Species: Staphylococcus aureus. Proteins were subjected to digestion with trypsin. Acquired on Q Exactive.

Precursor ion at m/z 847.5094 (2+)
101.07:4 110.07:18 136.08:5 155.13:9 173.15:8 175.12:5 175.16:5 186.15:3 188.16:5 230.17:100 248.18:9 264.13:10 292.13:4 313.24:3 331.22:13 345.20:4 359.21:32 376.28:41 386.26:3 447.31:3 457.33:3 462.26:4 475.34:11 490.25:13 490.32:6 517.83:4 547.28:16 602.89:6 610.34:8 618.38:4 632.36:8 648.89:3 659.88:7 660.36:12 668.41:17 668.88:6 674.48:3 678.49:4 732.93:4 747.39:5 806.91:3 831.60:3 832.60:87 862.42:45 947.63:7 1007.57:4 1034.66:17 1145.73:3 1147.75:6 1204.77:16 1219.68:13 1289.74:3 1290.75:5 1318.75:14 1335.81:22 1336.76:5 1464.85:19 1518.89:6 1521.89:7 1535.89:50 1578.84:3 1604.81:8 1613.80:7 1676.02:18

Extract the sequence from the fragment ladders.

Precursor neutral mass is 1693.004 Da (m/z 847.5094, charge state 2+).

We read the y series from the C-terminus, starting from water plus a proton (19.018):
y1 376.28: +357.26 = K(+229.16)
y2 475.34: +99.06 = V
y3 832.60: +357.26 = K(+229.16)
y4 947.63: +115.03 = D
y5 1034.66: +87.03 = S
y6 1147.75: +113.09 = L/I
y7 1204.77: +57.02 = G
y8 1335.81: +131.04 = M
Step from the last y ion to MH+: 358.20 = E with the terminal +229.16

b series, read from the N-terminus, starting from a proton (1.007):
b1 359.21: +358.20 = E with the terminal +229.16
b2 490.25: +131.04 = M
b3 547.28: +57.03 = G
b4 660.36: +113.08 = L/I
b5 747.39: +87.03 = S
b6 862.42: +115.03 = D
b7 1219.68: +357.26 = K(+229.16)
b8 1318.75: +99.07 = V
MH+ less water exceeds the last b ion by 357.25, corresponding to K(+229.16)

(tmt)-EMGLSDK(tmt)VK(tmt), calculated mass 1693.005 Da, is the peptide that was matched. Note that the steps do not separate L from I.

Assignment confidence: firm
Matched peaks: 230.17 = whole tag | 331.22 = a1 | 359.21 = b1 | 376.28 = y1 | 457.33 = y2-H2O | 462.26 = a2 | 475.34 = y2 | 490.25 = b2 | 517.83 = y5(2+) | 547.28 = b3 | 602.89 = y7(2+) | 610.34 = b7(2+) | 632.36 = a4 | 659.88 = b8(2+) | 660.36 = b4 | 668.41 = y8(2+) | 747.39 = b5 | 832.60 = y3 | 862.42 = b6 | 947.63 = y4 | 1034.66 = y5 | 1147.75 = y6 | 1204.77 = y7 | 1219.68 = b7 | 1290.75 = a8 | 1318.75 = b8 | 1335.81 = y8